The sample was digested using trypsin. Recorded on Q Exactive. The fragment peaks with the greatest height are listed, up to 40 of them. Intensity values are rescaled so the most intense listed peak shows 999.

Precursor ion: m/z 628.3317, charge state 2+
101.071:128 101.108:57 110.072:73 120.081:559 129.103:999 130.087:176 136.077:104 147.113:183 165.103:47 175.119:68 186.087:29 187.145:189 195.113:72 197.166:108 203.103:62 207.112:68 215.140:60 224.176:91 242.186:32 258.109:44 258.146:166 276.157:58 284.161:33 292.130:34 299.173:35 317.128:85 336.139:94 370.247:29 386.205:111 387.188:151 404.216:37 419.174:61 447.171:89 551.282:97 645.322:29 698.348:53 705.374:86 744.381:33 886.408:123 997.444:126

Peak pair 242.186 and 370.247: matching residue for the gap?
The match is glutamine (Q): gap 128.061, residue mass 128.059.

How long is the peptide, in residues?
10 residues.

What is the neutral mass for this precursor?
By the relation M = (m/z − 1.00728) × 2, M is 1254.649 Da.

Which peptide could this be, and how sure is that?
KLQGMFFQEK
Match confidence: 99%

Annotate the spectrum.
129.103 is y1-H2O, 120.081 is immonium F, 147.113 is y1, 130.087 is y1-NH3, 258.146 is y2-H2O, 387.188 is y3-NH3, 101.071 is immonium Q, 997.444 is y8-NH3, 886.408 is y7, 386.205 is y3-H2O, 551.282 is y4, 336.139 is internal GMF, 224.176 is b2-H2O, 705.374 is b6, 317.128 is internal QGM, 276.157 is y2, 101.108 is a1, 698.348 is y5, 258.109 is internal QE, 404.216 is y3, 299.173 is internal LQG, 242.186 is b2, 370.247 is b3, 186.087 is internal QG

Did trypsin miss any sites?
1: after K1.

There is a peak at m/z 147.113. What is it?
The peak at m/z 147.113 is y1: the last residue (K), charge 1+.